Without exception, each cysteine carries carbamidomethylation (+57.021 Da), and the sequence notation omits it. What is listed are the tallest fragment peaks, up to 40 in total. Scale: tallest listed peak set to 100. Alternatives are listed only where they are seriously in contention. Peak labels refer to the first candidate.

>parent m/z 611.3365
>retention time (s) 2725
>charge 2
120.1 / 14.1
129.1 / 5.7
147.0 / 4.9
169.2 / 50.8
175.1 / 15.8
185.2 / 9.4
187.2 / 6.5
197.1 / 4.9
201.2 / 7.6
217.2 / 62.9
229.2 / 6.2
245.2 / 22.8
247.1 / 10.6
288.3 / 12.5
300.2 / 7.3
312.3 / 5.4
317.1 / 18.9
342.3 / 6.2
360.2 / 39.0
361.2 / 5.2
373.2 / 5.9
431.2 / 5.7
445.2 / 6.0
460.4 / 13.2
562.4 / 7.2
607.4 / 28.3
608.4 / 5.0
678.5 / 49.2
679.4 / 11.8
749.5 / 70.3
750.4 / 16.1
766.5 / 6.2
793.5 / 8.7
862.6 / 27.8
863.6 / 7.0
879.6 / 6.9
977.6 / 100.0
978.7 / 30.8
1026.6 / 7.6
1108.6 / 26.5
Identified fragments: 977.6 = y9, 749.5 = y7, 217.2 = a2, 678.5 = y6, 360.2 = b3, 978.7 = y9 13C, 607.4 = y5, 862.6 = y8, 1108.6 = y10, 245.2 = b2, 750.4 = y7 13C, 175.1 = y1, 120.1 = immonium F, 460.4 = y4, 679.4 = y6 13C, 229.2 = y2-NH3, 445.2 = a4, 361.2 = b3 13C, 608.4 = y5 13C
Possible identities:
1. IMDLAAFTLAR, probability 99%
Modified residues: none
Theoretical neutral mass: 1220.6587 Da
Mass error: -0.2 ppm
Explained intensity: 73%
Measured neutral mass: 1220.658 Da
Residues the ladder does not order: T8-A10

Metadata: Material from Buchnera aphidicola str. APS (Acyrthosiphon pisum) was analysed. The sample: strain: APS (symbiont of Acyrthosiphon pisum); material: Buchnera cells isolated from pea aphids; host: Acyrthosiphon pisum line LSR1, 4th instar. The digest was prepared with trypsin. What were the spectra measured on? Orbitrap Fusion. Expect fragment mass errors of up to 0.5 m/z.